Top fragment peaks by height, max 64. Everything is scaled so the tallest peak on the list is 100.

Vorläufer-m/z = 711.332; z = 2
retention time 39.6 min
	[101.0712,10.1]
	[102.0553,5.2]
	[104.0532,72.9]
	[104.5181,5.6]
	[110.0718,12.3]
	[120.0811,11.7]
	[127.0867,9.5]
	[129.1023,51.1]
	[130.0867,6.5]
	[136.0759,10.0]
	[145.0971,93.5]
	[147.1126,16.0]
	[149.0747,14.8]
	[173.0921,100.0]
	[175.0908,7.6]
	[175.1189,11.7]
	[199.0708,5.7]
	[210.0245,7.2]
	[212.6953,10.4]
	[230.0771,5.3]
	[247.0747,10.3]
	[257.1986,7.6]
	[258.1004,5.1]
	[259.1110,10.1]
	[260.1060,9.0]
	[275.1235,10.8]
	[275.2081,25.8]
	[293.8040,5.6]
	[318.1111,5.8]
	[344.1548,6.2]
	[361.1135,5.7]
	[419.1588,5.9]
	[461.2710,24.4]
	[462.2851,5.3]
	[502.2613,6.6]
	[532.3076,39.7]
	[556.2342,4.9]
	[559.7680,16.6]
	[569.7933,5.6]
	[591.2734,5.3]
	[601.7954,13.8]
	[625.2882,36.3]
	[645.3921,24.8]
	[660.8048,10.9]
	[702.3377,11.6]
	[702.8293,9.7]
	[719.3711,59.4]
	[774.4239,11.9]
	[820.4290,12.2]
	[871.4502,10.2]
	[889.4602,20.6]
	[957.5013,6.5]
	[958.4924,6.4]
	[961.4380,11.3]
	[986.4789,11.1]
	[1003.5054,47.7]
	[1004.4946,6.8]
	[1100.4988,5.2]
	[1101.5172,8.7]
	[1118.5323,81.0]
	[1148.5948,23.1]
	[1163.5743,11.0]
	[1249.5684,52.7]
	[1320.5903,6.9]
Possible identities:
1) TAMDNS(+27.99)EIAGEKK - probable
Monoisotopic mass: 1420.6504 Da
Matched intensity: 67%
Bonds covered: 10 of 12
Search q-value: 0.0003
Protein match: MICOS complex subunit Mic60 (Immt, Q8CAQ8)
Species: Mus musculus
Precursor neutral mass: 1420.649 Da
Residues whose order the peaks leave open: S6-E7, G10-E11
Ion assignments:
ion	m/z
b2	173.0921
a2	145.0971
y10	1118.5323
immonium M	104.0532
y11	1249.5684
y1-H2O	129.1023
y9	1003.5054
y5	532.3076
y11++	625.2882
y2	275.2081
y6	645.3921
y4	461.2710
y8	889.4602
y10++	559.7680
y1	147.1126
y9-NH3	986.4789
y12++	660.8048
int(MD)	247.0747
y8-H2O	871.4502
y2-H2O	257.1986
y9++	502.2613
y1-NH3	130.0867
b4	419.1588
int(AMD)	318.1111
int(DN)	230.0771
immonium E	102.0553

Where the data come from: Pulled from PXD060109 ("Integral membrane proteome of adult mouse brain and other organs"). Sample from Mus musculus. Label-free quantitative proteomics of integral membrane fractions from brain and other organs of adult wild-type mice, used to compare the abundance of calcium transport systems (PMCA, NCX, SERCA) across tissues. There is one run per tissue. The sample: genotype: wild type; material: heart; extract: integral membrane fraction (carbonate-extracted); time: adult. Proteins were digested with trypsin.